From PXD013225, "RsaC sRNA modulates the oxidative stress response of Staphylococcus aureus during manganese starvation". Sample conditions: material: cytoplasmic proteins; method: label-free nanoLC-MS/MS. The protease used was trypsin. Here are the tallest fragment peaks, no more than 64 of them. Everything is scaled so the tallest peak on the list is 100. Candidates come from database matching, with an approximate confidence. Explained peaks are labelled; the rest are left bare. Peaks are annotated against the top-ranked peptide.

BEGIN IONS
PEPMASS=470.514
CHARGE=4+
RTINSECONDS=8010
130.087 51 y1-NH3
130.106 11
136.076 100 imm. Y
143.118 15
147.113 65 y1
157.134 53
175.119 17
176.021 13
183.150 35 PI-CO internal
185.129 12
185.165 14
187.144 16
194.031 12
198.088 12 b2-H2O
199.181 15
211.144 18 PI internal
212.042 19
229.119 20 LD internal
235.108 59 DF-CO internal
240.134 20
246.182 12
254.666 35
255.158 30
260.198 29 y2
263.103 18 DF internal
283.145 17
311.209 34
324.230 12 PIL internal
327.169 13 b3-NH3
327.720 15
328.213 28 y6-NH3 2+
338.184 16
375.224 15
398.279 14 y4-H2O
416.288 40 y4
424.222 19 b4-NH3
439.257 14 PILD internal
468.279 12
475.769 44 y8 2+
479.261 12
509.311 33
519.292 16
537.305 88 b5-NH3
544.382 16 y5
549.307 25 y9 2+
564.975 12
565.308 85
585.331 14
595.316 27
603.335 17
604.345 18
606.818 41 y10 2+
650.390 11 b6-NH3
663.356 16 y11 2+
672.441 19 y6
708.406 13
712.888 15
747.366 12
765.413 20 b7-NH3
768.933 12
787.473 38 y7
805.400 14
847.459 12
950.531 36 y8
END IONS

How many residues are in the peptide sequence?
16 residues.

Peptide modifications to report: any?
Modifications to report: none.

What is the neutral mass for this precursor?
1878.027 Da, where the mass equals 4 times (m/z − 1.00728).

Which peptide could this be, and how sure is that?
QSKPILDFYDQKGVLK
ID confidence: 99%
Lower-ranked matches: none close

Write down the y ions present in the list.
y1, y2, y4, y5, y6, y7, y8, y9, y10 and y11.

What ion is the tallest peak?
The signal at m/z 136.076 is annotated imm. Y: the immonium ion of tyrosine.

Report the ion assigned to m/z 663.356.
The peak at m/z 663.356 belongs to y11 2+, i.e. the last 11 residues (LDFYDQKGVLK), charge 2+.

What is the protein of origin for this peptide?
Adenylate kinase (adk, P65201), residues 178 to 193.